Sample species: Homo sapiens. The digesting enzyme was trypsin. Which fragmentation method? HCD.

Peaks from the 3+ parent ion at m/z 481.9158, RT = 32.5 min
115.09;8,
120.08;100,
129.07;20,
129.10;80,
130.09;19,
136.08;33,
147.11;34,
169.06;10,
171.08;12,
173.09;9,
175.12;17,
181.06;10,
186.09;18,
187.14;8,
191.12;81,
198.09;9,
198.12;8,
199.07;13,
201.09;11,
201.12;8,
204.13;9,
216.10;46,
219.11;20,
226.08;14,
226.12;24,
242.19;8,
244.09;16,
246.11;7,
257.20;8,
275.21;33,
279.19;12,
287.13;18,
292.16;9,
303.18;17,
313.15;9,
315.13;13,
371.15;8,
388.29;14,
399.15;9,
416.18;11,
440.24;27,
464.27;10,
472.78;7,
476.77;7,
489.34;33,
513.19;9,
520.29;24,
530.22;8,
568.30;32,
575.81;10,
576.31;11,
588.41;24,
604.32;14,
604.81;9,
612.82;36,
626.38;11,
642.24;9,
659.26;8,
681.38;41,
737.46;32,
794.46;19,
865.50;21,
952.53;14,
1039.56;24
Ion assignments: [(120.08, "F immonium"), (175.12, "y(1)"), (186.09, "internal-GQ"), (191.12, "a(2)"), (198.09, "internal-QS-H2O"), (216.10, "internal-QS"), (219.11, "b(2)"), (246.11, "internal-SSA"), (303.18, "y(2)"), (440.24, "y(3)"), (476.77, "y(8)(2+)"), (520.29, "y(9)(2+)"), (568.30, "y(4)"), (575.81, "y(10)-NH3(2+)"), (576.31, "y(10)-NH3(2+) M+1"), (604.32, "y(11)-NH3(2+)"), (612.82, "y(11)(2+)"), (681.38, "y(5)"), (794.46, "y(6)"), (865.50, "y(7)"), (952.53, "y(8)"), (1039.56, "y(9)")]
Candidates: {"AFGQSSALLQHQR as its M+1 isotope": 0.55, "AFGQ(deam)SSALLQHQR": 0.35}
The 1 Da shift has two readings: isotope or deamidation.
Protein: Zinc finger protein 358 (ZNF358, Q9NW07)
Location: 299-311
Protein's organism: Homo sapiens
Measured neutral mass: 1442.726 Da (M+1 peak)